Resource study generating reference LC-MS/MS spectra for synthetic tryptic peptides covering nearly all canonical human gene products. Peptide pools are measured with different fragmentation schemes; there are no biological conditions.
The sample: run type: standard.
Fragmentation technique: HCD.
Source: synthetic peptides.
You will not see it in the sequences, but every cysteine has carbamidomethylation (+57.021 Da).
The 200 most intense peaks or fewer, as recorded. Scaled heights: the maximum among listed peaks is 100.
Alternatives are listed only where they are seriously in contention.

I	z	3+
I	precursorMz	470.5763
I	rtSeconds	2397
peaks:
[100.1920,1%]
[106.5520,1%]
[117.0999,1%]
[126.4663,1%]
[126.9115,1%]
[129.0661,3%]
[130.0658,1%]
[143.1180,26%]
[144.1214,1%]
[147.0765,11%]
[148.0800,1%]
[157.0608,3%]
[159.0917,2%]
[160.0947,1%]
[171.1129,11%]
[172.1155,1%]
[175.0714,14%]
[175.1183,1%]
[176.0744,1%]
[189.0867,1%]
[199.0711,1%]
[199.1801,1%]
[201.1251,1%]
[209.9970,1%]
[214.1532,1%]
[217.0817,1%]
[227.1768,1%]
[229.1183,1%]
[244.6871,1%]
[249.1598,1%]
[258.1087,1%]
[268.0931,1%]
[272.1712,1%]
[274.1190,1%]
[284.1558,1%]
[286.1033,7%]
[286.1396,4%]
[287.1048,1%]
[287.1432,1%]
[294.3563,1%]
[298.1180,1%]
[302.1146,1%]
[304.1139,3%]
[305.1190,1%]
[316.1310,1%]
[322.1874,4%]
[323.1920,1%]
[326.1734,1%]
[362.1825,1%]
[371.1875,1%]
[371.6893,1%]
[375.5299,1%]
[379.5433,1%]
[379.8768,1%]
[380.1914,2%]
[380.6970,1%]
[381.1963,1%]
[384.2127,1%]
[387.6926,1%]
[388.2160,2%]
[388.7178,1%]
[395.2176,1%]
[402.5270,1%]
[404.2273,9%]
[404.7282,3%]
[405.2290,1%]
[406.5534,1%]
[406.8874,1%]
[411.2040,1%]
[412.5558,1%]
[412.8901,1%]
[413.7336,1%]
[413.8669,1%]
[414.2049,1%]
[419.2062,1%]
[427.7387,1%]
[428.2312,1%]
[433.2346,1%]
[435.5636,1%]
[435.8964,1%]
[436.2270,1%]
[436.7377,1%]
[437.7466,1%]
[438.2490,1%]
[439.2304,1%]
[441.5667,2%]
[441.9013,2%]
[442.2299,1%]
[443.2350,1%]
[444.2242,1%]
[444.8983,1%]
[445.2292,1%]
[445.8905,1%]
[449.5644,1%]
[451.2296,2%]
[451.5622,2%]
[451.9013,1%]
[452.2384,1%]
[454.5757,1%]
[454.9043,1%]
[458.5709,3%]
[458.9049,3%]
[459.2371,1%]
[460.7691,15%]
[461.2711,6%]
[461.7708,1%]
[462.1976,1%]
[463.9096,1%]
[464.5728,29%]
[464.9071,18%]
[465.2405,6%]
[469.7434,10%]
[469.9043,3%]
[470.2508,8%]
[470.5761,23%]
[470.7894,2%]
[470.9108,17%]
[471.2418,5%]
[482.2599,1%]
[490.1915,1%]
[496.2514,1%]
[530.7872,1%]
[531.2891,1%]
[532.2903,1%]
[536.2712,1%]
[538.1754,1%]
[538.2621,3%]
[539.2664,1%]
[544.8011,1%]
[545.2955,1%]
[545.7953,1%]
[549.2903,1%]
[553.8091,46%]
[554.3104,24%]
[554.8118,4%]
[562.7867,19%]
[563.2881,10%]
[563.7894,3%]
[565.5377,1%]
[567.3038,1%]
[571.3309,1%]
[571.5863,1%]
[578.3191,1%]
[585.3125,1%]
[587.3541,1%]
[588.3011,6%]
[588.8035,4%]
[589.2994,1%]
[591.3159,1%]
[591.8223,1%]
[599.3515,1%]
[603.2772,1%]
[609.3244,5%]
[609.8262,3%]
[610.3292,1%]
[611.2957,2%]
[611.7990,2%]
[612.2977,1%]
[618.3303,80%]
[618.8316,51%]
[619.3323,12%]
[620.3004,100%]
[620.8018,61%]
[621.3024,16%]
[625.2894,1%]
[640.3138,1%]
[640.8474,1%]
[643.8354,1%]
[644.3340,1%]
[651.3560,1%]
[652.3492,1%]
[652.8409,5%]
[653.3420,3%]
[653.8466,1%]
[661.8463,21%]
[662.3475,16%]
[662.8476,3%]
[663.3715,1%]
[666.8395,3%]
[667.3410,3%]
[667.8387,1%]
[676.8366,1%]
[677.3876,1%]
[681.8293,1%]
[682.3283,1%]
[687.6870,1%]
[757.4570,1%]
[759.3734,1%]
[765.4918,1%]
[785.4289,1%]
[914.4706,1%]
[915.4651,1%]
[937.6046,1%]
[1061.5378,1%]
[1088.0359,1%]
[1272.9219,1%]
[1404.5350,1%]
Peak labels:
y1 +R: 175.1183
y2 +F: 322.1874
y3 +E: 451.2296
y4 +S: 538.2621
y5²⁺ +I: 326.1734
y6²⁺ +R: 404.2273
y7²⁺ +I: 460.7691
y8²⁺ +W: 553.8091
y9²⁺ +E: 618.3303
y9³⁺: 412.5558
y10²⁺ +S: 661.8463
y10³⁺: 441.5667
b2 +SS: 175.0714
b3 +E: 304.1139
b4 +W: 490.1915
b5 +I: 603.2772
b6 +R: 759.3734
b6²⁺: 380.1914
b7²⁺ +I: 436.7377
y6-H2O²⁺: 395.2176
y8-H2O²⁺: 544.8011
y8-NH3²⁺: 545.2955
y9-H2O²⁺: 609.3244
y10-H2O²⁺: 652.8409
b2-H2O: 157.0608
b3-H2O: 286.1033
b6-H2O²⁺: 371.1875
a2: 147.0765
a4: 462.1976
parent-H2O³⁺: 464.5728
parent³⁺: 470.5761
internal-SE-CO: 189.0867
internal-SE-H2O: 199.0711
internal-IS: 201.1251
internal-SE: 217.0817
internal-EW-H2O: 298.1180
internal-EW: 316.1310
internal-EWIR: 585.3125
Imm-W: 159.0917
a2 isotope: 148.0800
Imm-W isotope: 160.0947
b2 isotope: 176.0744
b3-H2O isotope: 287.1048
b3 isotope: 305.1190
y2 isotope: 323.1920
b6-H2O²⁺ isotope: 371.6893
b6²⁺ isotope: 380.6970
b6²⁺ 2nd isotope: 381.1963
y6²⁺ isotope: 404.7282
y6²⁺ 2nd isotope: 405.2290
y9³⁺ isotope: 412.8901
y10³⁺ isotope: 441.9013
y7²⁺ isotope: 461.2711
y7²⁺ 2nd isotope: 461.7708
parent-H2O³⁺ isotope: 464.9071
parent-H2O³⁺ 2nd isotope: 465.2405
parent³⁺ isotope: 470.9108
parent³⁺ 2nd isotope: 471.2418
y4 isotope: 539.2664
y8-NH3²⁺ isotope: 545.7953
y8²⁺ isotope: 554.3104
y8²⁺ 2nd isotope: 554.8118
y9-H2O²⁺ isotope: 609.8262
y9-H2O²⁺ 2nd isotope: 610.3292
y9²⁺ isotope: 618.8316
y9²⁺ 2nd isotope: 619.3323
y10-H2O²⁺ isotope: 653.3420
y10-H2O²⁺ 2nd isotope: 653.8466
y10²⁺ isotope: 662.3475
y10²⁺ 2nd isotope: 662.8476
Putative peptide: SSEWIRISEFR 99%
Mods: none
Monoisotopic mass: 1408.7099 Da
Error: -2.0 ppm
Matched intensity: 58%
Backbone bonds with an ion: 10 of 10